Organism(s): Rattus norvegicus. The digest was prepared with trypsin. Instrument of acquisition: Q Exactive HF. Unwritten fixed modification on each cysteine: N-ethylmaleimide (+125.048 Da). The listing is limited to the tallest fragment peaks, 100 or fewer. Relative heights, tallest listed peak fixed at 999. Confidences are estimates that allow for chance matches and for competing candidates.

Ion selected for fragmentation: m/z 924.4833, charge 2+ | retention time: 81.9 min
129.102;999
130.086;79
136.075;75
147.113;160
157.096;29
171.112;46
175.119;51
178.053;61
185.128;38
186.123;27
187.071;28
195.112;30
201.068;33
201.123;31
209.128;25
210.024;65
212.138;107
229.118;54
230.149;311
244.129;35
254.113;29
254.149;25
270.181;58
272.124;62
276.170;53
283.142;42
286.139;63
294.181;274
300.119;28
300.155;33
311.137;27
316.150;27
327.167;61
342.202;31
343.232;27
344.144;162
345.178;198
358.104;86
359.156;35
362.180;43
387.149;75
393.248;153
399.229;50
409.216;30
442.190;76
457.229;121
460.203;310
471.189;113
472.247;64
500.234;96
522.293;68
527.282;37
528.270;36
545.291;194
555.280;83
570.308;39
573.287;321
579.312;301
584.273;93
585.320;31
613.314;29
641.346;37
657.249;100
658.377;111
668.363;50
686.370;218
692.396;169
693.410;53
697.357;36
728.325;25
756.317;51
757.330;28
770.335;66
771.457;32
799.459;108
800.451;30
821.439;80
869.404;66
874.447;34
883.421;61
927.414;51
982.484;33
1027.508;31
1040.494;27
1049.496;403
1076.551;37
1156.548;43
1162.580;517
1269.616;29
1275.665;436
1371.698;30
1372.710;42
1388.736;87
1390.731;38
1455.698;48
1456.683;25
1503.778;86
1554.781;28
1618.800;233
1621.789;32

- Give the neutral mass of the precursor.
  1846.952 Da [(m/z − 1.00728) × 2].

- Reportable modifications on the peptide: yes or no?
  No modifications to list.

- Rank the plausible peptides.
  TKDDIIICEIGEVFK, probable

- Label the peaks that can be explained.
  {"y1-H2O": 129.10, "y1-NH3": 130.09, "y1": 147.11, "internal IG": 171.11, "internal GE": 187.07, "internal DI-CO": 201.12, "b2-H2O": 212.14, "internal DI": 229.12, "b2": 230.15, "internal KD": 244.13, "y2-H2O": 276.17, "internal GEV": 286.14, "y2": 294.18, "internal EIG": 300.16, "b3-H2O": 327.17, "internal DII": 342.20, "internal DDI": 344.14, "b3": 345.18, "internal CE": 358.10, "internal KDD": 359.16, "y3": 393.25, "b4-H2O": 442.19, "internal DDII": 457.23, "b4": 460.20, "internal ICE": 471.19, "y4": 522.29, "a5": 545.29, "b5-H2O": 555.28, "b5": 573.29, "y5": 579.31, "internal IICE": 584.27, "a6": 658.38, "b6-H2O": 668.36, "b6": 686.37, "y6": 692.40, "a7": 771.46, "b7": 799.46, "y7": 821.44, "b8": 1027.51, "y8": 1049.50, "b9": 1156.55, "y9": 1162.58, "y10": 1275.67, "y11": 1388.74, "b12": 1455.70, "y12": 1503.78, "b13": 1554.78, "y13": 1618.80}